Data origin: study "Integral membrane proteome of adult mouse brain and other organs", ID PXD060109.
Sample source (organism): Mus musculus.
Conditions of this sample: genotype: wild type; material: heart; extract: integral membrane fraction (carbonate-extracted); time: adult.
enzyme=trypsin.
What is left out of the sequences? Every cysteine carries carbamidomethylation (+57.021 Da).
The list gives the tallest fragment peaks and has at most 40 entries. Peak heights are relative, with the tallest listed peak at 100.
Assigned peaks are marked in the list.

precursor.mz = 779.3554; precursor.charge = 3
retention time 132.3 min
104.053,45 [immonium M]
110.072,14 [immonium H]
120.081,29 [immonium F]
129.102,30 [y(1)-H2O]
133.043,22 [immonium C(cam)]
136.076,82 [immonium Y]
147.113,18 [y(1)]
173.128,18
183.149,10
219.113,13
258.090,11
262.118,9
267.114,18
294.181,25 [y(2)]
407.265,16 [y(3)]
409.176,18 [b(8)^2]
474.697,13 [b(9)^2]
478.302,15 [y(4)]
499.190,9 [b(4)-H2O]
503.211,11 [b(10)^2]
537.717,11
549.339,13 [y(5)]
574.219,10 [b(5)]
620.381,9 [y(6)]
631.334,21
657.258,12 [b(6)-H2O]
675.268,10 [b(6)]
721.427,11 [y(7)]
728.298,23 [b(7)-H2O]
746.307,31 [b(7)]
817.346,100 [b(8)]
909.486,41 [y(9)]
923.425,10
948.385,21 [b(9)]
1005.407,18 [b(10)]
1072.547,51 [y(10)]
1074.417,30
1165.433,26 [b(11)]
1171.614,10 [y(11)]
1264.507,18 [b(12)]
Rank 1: (+27.99)-THSYGTAAMGCVYMGTAAALFK [low, 60%] or T(+27.99)HSYGTAAMGCVYMGTAAALFK [very low, 25%]
Positional isomers that this scan does not fully resolve.
From protein: NADH dehydrogenase [ubiquinone] 1 alpha subcomplex subunit 11 (Ndufa11, Q9D8B4)
Species: Mus musculus
Precursor neutral mass: 2335.044 Da